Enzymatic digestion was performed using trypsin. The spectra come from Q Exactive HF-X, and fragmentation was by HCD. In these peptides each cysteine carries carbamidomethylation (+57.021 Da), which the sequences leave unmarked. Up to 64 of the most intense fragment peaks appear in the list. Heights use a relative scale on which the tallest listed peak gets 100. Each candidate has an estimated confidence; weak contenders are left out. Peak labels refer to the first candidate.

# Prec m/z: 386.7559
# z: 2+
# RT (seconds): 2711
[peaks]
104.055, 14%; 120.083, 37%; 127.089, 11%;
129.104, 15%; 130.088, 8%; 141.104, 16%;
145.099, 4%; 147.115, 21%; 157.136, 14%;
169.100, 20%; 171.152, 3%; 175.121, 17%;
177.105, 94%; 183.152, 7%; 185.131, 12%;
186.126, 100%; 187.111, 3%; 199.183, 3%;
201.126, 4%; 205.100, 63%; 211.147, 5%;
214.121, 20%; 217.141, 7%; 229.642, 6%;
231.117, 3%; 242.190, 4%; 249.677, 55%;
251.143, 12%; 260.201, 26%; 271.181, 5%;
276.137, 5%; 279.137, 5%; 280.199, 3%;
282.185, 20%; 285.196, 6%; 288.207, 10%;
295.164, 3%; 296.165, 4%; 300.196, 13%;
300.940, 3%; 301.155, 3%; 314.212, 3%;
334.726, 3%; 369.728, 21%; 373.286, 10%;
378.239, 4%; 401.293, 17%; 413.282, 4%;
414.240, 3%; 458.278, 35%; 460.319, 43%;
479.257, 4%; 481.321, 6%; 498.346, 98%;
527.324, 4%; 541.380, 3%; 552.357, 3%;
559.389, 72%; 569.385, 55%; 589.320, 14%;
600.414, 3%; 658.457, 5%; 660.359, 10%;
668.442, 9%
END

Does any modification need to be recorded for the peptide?
Modifications to report: none.

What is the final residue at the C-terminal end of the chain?
Lysine [K].

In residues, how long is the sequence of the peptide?
It contains 7 residues.

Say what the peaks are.
* 129.104 = y1-H2O
* 130.088 = y1-NH3
* 147.115 = y1
* 186.126 = a2
* 214.121 = b2
* 242.190 = y2-H2O
* 260.201 = y2
* 280.199 = y5^2
* 282.185 = internal-VSL-H2O
* 285.196 = a3
* 296.165 = b3-NH3
* 300.196 = internal-VSL
* 314.212 = internal-SLL
* 373.286 = y3
* 378.239 = parent-NH3^2
* 413.282 = internal-VSLL
* 460.319 = y4
* 541.380 = y5-H2O
* 559.389 = y5
* 658.457 = y6

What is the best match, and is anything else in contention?
NVVSLLK [0.99]
Looks chimeric with: GFAPIIR, 2+, precursor 387.24. Ions: y1 175.121, b2 205.100, b3 276.137, y2 288.207, y3 401.293, y4 498.346, y5 569.385